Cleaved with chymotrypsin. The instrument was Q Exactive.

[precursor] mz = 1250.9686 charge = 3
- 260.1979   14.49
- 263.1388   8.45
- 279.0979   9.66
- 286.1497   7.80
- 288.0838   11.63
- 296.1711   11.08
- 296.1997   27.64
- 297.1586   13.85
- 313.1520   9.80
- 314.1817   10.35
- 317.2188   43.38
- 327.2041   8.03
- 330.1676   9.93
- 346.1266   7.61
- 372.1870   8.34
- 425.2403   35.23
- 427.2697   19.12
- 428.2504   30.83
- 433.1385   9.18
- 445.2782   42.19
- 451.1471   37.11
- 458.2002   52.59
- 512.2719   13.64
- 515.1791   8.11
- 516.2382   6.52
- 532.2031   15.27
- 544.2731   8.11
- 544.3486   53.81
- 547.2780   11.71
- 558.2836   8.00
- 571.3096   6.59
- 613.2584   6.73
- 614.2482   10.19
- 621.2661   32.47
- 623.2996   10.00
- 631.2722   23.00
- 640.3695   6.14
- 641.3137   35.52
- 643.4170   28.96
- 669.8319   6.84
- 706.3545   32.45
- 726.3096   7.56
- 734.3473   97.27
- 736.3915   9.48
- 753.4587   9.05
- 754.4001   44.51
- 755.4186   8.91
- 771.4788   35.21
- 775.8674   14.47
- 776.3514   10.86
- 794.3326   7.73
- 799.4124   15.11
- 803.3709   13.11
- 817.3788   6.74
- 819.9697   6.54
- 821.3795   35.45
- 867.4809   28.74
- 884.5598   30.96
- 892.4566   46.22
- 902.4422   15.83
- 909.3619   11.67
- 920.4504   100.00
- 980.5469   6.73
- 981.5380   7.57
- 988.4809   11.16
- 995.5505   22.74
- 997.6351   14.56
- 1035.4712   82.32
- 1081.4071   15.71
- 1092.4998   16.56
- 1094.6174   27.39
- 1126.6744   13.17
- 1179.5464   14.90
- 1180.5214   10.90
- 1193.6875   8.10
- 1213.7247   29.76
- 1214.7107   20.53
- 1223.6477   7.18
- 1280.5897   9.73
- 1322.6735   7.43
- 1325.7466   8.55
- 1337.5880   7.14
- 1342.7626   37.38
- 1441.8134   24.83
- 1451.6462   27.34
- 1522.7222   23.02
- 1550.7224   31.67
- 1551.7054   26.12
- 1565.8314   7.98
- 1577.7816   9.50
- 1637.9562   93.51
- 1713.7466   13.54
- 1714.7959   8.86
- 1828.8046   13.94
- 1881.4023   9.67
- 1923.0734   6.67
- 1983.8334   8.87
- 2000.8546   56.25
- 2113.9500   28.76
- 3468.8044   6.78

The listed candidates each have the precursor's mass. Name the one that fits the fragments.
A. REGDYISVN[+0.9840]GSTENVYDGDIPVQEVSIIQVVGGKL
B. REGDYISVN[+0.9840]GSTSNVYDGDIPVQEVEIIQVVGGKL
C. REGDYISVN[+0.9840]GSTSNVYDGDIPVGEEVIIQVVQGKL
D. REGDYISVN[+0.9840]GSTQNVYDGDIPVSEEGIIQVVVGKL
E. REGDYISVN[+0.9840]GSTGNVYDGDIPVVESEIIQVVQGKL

E - REGDYISVN[+0.9840]GSTGNVYDGDIPVVESEIIQVVQGKL. In terms of matched b and y ions, the counts are 13 for A, 13 for B, 19 for C, 13 for D and 34 for E.

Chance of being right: 99%
Ions assigned: {"260.20": "y2", "263.14": "int VY", "279.10": "int DY", "286.15": "b2", "288.08": "int DGD", "296.20": "int PVV", "314.18": "int QGK", "317.22": "y3", "327.20": "int QVV", "330.17": "int SEI", "346.13": "int ESE", "372.19": "int TGNV", "425.24": "int DIPV", "427.27": "y4-H2O", "428.25": "y4-NH3", "445.28": "y4", "451.15": "int YDGD", "458.20": "b4", "512.27": "int PVVES", "544.35": "y5", "621.27": "b5", "641.31": "int PVVESE", "643.42": "y6", "706.35": "a6", "726.31": "b14^2+", "734.35": "b6", "771.48": "y7", "775.87": "b15^2+", "803.37": "b7-H2O", "821.38": "b7", "884.56": "y8", "892.46": "a8", "902.44": "b8-H2O", "920.45": "b8", "997.64": "y9", "1035.47": "b9", "1092.50": "b10", "1126.67": "y10", "1179.55": "b11", "1213.72": "y11", "1280.59": "b12", "1325.75": "y12-NH3", "1337.59": "b13", "1342.76": "y12", "1441.81": "y13", "1451.65": "b14", "1522.72": "a15", "1550.72": "b15", "1565.83": "y30^2+", "1637.96": "y15", "1713.75": "b16", "1828.80": "b17", "1923.07": "y18", "1983.83": "b19-NH3", "2000.85": "b19", "2113.95": "b20"}